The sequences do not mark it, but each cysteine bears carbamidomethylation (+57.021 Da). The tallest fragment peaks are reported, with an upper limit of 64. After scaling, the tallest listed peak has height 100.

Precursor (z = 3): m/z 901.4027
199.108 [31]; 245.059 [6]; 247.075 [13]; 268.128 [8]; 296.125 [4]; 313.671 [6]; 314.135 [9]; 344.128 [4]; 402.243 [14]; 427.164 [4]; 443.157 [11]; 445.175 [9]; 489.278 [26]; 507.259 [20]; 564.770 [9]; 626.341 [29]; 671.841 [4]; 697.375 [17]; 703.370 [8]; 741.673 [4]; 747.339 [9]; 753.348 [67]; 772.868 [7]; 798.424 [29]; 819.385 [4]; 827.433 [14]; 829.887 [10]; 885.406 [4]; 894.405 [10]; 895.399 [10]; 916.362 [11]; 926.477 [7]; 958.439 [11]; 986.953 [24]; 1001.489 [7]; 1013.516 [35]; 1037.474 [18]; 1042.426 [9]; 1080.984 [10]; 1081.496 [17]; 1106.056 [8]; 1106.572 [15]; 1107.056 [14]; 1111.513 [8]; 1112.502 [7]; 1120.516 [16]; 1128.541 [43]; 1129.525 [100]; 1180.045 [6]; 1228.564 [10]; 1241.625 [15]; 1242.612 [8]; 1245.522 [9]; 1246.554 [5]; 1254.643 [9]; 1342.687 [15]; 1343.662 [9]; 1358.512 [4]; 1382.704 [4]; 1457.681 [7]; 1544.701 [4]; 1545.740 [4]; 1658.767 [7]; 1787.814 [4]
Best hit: MDPTPSTGGAENSDTIDSQTAHSGGLR
Conf.: 99%
PTMs: none | Theoretical neutral mass: 2701.1886 Da | Precursor error: -0.8 ppm | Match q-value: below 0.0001 | Protein match: Anti-sigma factor (Partial match) (rshA, Q0RD57) | Residues: 1-27 | Species: Frankia alni | Residues the ladder does not order: M1-D2, G9-A10, G24-R27
Matched peaks: 199.108 is internal PT, 247.075 is b2, 296.125 is internal DPT-H2O, 313.671 is y6^2, 314.135 is internal DPT, 344.128 is b3, 402.243 is y4, 427.164 is b4-H2O, 445.175 is b4, 489.278 is y5, 507.259 is y10^2, 564.770 is y11^2, 626.341 is y6, 671.841 is y13^2, 697.375 is y7, 772.868 is y15^2, 798.424 is y8, 819.385 is y25^3, 829.887 is y16^2, 885.406 is y17-H2O^2, 894.405 is y17^2, 895.399 is prec-H2O^3, 926.477 is y9, 958.439 is y19^2, 986.953 is y20^2, 1013.516 is y10, 1037.474 is y21^2, 1080.984 is y22^2, 1111.513 is y11-NH3, 1120.516 is y23-H2O^2, 1128.541 is y11, 1129.525 is y23^2, 1180.045 is y24^2, 1228.564 is y25^2, 1241.625 is y12, 1245.522 is b13, 1342.687 is y13, 1457.681 is y14, 1544.701 is y15, 1658.767 is y16, 1787.814 is y17

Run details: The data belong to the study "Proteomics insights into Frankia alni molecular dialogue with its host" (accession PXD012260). The sample originates from Frankia alni ACN14a. enzyme=trypsin. Spectrometer: Q Exactive.